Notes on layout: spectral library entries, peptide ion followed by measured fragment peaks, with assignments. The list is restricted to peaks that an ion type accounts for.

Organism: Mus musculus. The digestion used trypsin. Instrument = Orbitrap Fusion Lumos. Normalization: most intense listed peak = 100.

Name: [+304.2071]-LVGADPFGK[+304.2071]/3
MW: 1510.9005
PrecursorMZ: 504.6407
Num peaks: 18
120.080 22 imm(F)
217.133 29 internal PF-CO
244.092 5 internal GAD
245.128 5 internal PF
305.214 22 whole tag
343.160 3 internal VGAD
390.303 18 a1
418.298 59 b1
451.319 32 y1
489.371 4 a2
508.340 100 y2
517.366 32 b2
574.387 42 b3
617.429 7 a4
645.424 20 b4
655.408 55 y3
752.461 21 y4
760.450 88 b5
Chance of being right: 0.99

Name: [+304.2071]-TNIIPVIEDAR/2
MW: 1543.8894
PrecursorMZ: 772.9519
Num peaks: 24
158.092 8 y1-NH3
169.133 7 internal PV-CO
175.119 25 y1
197.128 12 internal PV
229.129 7 y2-NH3
243.133 3 internal IE
246.156 100 y2
305.214 8 whole tag
310.213 8 internal IPV
344.156 3 y3-NH3
358.161 4 internal IED
361.183 9 y3
406.262 11 b1
439.255 5 internal PVIE
520.305 31 b2
554.282 8 internal PVIED
605.394 21 a3
633.389 40 b3
718.479 5 a4
746.473 25 b4
782.406 4 y7-NH3
799.431 31 y7
912.513 3 y8
1139.641 7 y10
Chance of being right: 0.90
Could also be: [+304.2071]-TNIIPVLEDAR: 0.05

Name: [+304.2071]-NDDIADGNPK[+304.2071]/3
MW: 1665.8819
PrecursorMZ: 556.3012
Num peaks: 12
187.071 6 internal AD
274.690 19 y2^2+
305.214 26 whole tag
419.257 11 b1
451.320 47 y1
534.284 15 b2
548.373 52 y2
649.311 100 b3
734.399 5 a4
762.395 14 b4
833.429 3 b5
948.459 4 b6
Chance of being right: 0.99

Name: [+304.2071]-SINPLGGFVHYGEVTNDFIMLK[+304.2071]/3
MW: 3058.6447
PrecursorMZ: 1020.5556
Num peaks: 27
110.071 47 imm(H)
120.080 22 imm(F)
136.075 8 imm(Y)
237.134 7 internal VH
273.134 9 internal HY-CO
301.129 18 internal HY
305.214 21 whole tag
364.251 7 a1
392.246 33 b1
451.320 75 y1
487.193 7 internal HYGE
505.330 24 b2
564.403 39 y2
591.377 7 a3
619.373 100 b3
695.444 42 y3
716.426 7 b4
808.527 14 y4
829.509 21 b5
886.532 28 b6
943.552 60 b7
955.596 16 y5
1062.624 21 a8
1090.620 53 b8
1189.688 47 b9
1326.748 22 b10
1675.876 22 b13
Chance of being right: 0.99

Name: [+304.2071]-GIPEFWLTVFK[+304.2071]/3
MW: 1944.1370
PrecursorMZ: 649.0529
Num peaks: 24
120.081 24 imm(F)
159.091 70 imm(W)
215.139 3 internal LT
227.102 4 internal PE
305.214 6 whole tag
306.160 3 internal FW-CO
334.155 6 internal FW
362.236 9 b1
374.171 3 internal PEF
447.325 9 a2
451.320 36 y1
475.320 57 b2
572.373 4 b3
598.388 74 y2
673.420 4 a4
697.456 15 y3
701.415 69 b4
798.504 20 y4
820.488 16 a5
848.483 100 b5
911.587 3 y5
1006.567 6 a6
1034.562 20 b6
1230.682 3 b8-H2O
Chance of being right: 0.99

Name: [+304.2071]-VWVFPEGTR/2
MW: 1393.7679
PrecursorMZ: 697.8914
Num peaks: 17
120.080 63 imm(F)
158.092 26 y1-NH3
159.091 24 imm(W)
175.119 100 y1
305.214 93 whole tag
333.188 77 y3
376.287 41 a1
404.282 85 b1
542.256 47 y5-NH3
559.283 45 y5
590.360 49 b2
689.325 22 y6-NH3
689.429 45 b3
706.351 31 y6
805.418 24 y7
836.497 24 b4
991.497 63 y8
Chance of being right: 0.99